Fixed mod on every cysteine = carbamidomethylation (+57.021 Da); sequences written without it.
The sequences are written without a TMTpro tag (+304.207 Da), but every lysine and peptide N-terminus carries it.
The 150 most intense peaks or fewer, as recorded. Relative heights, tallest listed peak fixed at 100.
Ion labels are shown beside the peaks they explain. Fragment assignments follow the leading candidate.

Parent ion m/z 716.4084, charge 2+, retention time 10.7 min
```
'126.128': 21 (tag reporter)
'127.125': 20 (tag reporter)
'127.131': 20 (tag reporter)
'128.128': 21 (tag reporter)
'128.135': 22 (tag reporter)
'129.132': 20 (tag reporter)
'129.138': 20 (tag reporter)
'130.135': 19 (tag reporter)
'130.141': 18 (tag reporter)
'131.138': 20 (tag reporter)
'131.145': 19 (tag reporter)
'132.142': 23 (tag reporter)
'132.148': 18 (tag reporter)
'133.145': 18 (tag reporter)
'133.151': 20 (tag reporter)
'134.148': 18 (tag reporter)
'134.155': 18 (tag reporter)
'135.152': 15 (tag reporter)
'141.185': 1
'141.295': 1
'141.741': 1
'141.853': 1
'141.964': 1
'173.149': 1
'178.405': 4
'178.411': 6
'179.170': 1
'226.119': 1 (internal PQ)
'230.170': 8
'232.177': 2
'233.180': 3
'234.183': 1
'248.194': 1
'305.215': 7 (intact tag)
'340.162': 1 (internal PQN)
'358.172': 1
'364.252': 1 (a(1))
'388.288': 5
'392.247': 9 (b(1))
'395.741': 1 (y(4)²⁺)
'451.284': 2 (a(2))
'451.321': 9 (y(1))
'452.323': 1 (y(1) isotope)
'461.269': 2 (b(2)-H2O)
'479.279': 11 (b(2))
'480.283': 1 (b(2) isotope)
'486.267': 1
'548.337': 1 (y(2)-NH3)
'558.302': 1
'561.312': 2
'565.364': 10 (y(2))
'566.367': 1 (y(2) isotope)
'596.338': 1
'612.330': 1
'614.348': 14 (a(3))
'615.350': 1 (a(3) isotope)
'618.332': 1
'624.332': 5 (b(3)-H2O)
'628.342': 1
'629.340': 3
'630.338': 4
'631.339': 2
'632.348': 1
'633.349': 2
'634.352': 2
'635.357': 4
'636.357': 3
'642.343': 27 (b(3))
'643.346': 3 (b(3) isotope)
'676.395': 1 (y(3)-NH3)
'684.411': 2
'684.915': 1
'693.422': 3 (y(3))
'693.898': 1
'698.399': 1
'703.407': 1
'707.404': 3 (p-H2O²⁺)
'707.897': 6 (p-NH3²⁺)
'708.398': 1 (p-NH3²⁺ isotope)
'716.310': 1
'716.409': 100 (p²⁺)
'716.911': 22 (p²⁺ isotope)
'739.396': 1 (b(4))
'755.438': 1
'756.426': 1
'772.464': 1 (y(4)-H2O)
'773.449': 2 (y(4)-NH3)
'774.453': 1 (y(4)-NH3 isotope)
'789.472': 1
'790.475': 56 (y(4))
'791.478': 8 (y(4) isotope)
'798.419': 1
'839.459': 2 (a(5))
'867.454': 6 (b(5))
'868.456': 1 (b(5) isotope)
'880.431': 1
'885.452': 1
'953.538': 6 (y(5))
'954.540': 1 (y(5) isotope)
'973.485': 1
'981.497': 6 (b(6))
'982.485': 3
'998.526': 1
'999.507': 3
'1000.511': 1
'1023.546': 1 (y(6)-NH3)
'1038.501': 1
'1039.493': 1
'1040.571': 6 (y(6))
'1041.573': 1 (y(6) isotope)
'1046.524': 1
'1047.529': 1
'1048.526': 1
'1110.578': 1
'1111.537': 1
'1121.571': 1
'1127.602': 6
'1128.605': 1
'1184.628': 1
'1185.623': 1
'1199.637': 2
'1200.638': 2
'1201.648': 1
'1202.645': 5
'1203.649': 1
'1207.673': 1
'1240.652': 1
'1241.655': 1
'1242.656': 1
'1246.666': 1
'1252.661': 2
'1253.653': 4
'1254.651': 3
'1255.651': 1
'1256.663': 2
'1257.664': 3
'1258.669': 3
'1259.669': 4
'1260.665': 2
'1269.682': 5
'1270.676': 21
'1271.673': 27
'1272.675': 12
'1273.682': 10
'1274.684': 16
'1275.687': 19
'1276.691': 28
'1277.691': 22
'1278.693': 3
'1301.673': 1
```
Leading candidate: SSYPQNK
Chance of being right: 0.99
PTMs: only the fixed ones
Molecular formula: C51[13C]14H104N12[15N]4O19
Mass error: +0.5 ppm
Intensity explained: 70%
Protein: Nucleoporin Nup37 (NUP37, Q8NFH4)
Precursor neutral mass: 1430.802 Da

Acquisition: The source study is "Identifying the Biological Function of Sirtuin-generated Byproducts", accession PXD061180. Sample origin: Homo sapiens. Sample details: strain: HCT116; material: cell lysate; extract: soluble fraction after 48-58 °C heat gradient; multiplexed treatments: water control, O-acetyl-ADP-ribose, ADP-ribose, nicotinamide, NAD, AMP (1 mM each). Cleaved with trypsin. MS/MS on Orbitrap Fusion Lumos, fragmentation by HCD.